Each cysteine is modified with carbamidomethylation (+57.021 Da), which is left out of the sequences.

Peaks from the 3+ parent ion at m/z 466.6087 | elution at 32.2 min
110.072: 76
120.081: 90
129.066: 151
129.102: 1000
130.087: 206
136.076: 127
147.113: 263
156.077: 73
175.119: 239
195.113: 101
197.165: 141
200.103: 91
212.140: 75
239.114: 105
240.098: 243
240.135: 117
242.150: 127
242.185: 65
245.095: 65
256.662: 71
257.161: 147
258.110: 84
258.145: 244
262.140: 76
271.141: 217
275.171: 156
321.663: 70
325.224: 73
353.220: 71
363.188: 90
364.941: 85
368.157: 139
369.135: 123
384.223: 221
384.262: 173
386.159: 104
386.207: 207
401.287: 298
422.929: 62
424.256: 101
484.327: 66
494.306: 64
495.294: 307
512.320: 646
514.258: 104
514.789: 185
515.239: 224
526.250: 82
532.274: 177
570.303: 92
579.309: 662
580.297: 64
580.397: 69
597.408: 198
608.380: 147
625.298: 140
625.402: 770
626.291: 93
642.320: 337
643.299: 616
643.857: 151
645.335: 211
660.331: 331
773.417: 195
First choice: KIAAQLLQQEQK, probability 99%
Monoisotopic mass: 1396.8038 Da; Error: +0.3 ppm; Matched intensity: 65%; Residues the ladder does not order: K1-I2, Q9-E10
Fragment matches: y(1)-H2O (129.10) | b(6) (625.40) | b(5) (512.32) | y(5)-NH3 (643.30) | y(5)-H2O (642.32) | y(5) (660.33) | b(5)-NH3 (495.29) | y(1) (147.11) | y(2)-NH3 (258.15) | int QE-H2O (240.10) | y(4)-NH3 (515.24) | int IAAQ (384.22) | int AAQ (271.14) | y(3)-H2O (386.21) | y(1)-NH3 (130.09) | a(6) (597.41) | y(6) (773.42) | y(4) (532.27) | b(4) (384.26) | y(2) (275.17) | y(2)-H2O (257.16) | b(6)-NH3 (608.38) | int QL (242.15) | y(4)-H2O (514.26) | y(10)-NH3^2 (570.30) | int AQ (200.10) | int QE (258.11) | b(5)^2 (256.66) | y(5)-H2O^2 (321.66) | a(5) (484.33) | b(2) (242.19) | b(5)-H2O (494.31)

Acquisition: In terms of species, the sample is from Homo sapiens. The proteins were cleaved with trypsin. Fragmentation | HCD.